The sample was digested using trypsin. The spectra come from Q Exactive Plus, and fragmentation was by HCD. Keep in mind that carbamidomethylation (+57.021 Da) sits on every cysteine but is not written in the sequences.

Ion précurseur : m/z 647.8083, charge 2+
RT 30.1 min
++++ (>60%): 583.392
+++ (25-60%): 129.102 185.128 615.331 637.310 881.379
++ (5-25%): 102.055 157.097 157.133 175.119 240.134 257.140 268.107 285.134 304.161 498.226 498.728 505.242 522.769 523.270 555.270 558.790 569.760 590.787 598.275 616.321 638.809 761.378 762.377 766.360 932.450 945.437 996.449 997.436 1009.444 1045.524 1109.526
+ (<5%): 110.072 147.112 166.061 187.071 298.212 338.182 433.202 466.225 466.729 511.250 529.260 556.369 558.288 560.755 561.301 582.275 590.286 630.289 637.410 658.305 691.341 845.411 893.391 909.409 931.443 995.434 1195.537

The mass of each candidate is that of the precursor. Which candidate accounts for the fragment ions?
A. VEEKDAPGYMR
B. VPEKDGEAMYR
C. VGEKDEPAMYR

C. Compare the matched b and y ions: 4 for A, 5 for B and 13 for C.

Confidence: very high, 99%
What each peak is:
ion	m/z
imm. E	102.055
a2	129.102
b2	157.097
y1	175.119
y2	338.182
y8^2+	505.242
b5-H2O	511.250
b5	529.260
b10^2+	560.755
y9^2+	569.760
y10^2+	598.275
y5	637.310
precursor-H2O^2+	638.809
b6	658.305
y6	766.360
y7	881.379
y10	1195.537